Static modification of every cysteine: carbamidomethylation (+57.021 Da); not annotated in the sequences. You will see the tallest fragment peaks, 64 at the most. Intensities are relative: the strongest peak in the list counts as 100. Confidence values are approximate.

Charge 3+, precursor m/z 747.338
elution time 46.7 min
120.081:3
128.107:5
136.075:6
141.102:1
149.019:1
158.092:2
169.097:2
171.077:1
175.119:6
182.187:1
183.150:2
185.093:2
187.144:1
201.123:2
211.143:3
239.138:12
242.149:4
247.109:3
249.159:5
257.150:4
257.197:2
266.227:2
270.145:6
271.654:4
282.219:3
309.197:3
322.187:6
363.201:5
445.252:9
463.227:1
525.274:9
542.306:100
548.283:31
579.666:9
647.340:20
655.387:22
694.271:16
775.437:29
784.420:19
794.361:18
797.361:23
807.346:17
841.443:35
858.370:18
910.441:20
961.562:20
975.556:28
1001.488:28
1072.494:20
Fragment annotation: 175.119 -> y(1), 445.252 -> y(5), 542.306 -> y(6), 271.654 -> y(6)++, 655.387 -> y(7), 784.420 -> y(8), 841.443 -> y(9), 1001.488 -> y(10), 807.346 -> b(8), 158.092 -> y(1)-NH3, 525.274 -> y(6)-NH3, 141.102 -> int(PA-CO), 169.097 -> int(PA), 183.150 -> int(LP-CO), 211.143 -> int(LP), 247.109 -> int(VM[+15.9949]), 120.081 -> immonium F
Likeliest peptide: SGETAFDVM[+15.9949]VADCGELPAGAAR [fairly confident]
Formula: C92H146N26O35S2; Theoretical neutral mass: 2238.9885 Da; Intensity explained: 45%; Order not fixed by the main ion series: S1-V8, M9-D12, A18-A21

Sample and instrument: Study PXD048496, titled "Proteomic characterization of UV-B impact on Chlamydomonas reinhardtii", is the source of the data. The analysed material came from Chlamydomonas reinhardtii. Sample details: material: cells, membrane-enriched pellet; treatment: control (UV-B blocked); time: 16 h; medium: High Salt Medium. Digestion of the proteins employed trypsin. The peptides were measured on Q Exactive HF.